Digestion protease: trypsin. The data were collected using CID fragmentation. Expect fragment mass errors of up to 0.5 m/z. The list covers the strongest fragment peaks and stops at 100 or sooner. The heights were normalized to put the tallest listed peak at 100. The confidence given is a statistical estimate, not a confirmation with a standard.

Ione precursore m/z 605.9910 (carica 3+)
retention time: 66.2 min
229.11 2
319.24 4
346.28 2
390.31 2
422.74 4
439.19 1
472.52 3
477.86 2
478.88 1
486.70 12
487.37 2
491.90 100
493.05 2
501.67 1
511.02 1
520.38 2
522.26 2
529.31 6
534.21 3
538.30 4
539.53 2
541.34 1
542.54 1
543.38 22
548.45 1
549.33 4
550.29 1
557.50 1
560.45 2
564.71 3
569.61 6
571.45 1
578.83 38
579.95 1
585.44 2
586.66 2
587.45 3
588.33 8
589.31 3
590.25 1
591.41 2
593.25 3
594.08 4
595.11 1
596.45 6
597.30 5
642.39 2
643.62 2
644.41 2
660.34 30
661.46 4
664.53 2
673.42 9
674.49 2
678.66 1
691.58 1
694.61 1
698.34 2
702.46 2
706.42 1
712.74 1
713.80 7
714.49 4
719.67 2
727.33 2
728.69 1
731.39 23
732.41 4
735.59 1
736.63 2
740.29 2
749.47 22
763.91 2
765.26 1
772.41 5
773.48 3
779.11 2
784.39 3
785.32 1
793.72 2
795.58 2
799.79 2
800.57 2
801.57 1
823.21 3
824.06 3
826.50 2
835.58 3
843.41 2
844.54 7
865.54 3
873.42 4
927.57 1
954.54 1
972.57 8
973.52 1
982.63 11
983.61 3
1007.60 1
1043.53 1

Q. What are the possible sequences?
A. {"ERFPDLDVIAGNVATAK": "99%"}

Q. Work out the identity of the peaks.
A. 319.24 y3, 422.74 y9++, 486.70 b8++, 543.38 b9++, 578.83 b10++, 585.44 y6-H2O, 660.34 y7, 661.46 y7 iso1, 731.39 y8, 732.41 y8 iso1, 749.47 b14++, 844.54 y9, 873.42 b7, 972.57 b8, 973.52 b8 iso1